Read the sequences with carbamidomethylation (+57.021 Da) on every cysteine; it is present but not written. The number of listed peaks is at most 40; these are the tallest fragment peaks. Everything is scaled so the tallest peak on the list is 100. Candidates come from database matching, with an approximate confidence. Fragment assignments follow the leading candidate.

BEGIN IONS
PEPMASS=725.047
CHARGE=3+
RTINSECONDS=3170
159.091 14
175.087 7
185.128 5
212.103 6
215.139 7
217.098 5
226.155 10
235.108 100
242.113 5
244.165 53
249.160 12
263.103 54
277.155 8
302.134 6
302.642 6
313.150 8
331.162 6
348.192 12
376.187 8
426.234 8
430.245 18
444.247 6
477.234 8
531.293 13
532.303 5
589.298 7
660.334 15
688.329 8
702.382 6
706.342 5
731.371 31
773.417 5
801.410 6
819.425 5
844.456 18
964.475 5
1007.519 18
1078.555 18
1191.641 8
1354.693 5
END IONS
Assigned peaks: 244.165 -> y2 +PK | 430.245 -> y3 +W | 531.293 -> y4 +T | 660.334 -> y5 +E | 731.371 -> y6 +A | 844.456 -> y7 +L | 1007.519 -> y8 +Y | 1078.555 -> y9 +A | 1191.641 -> y10 +L | 1354.693 -> y11 +Y | 263.103 -> b2 +DF | 376.187 -> b3 +I | 477.234 -> b4 +T | 706.342 -> b7 +GTA | 819.425 -> b8 +L | 226.155 -> y2-18 | 688.329 -> b7-18 | 801.410 -> b8-18 | 964.475 -> b9-18 | 235.108 -> a2 | 348.192 -> a3 | 185.128 -> int AL | 215.139 -> int IT | 249.160 -> int LY-28 | 277.155 -> int LY | 302.134 -> int AET | 331.162 -> int TGTA | 159.091 -> imm(W)
Best match: DFITGTALYLAYLAETWPK (confidence 0.99)
Mods: none | Chemical formula: C105H153N21O29 | Share of listed intensity explained: 86% | Taxon: Echinococcus multilocularis | Residues the ladder does not order: D1-F2, G5-A7, P18-K19

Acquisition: Biological source: Echinococcus multilocularis. Conditions of this sample: material: metacestode vesicle tissue; method: nanoLC C18, Q Exactive, data-dependent label-free. The enzyme used for digestion was trypsin. Fragmentation used: HCD.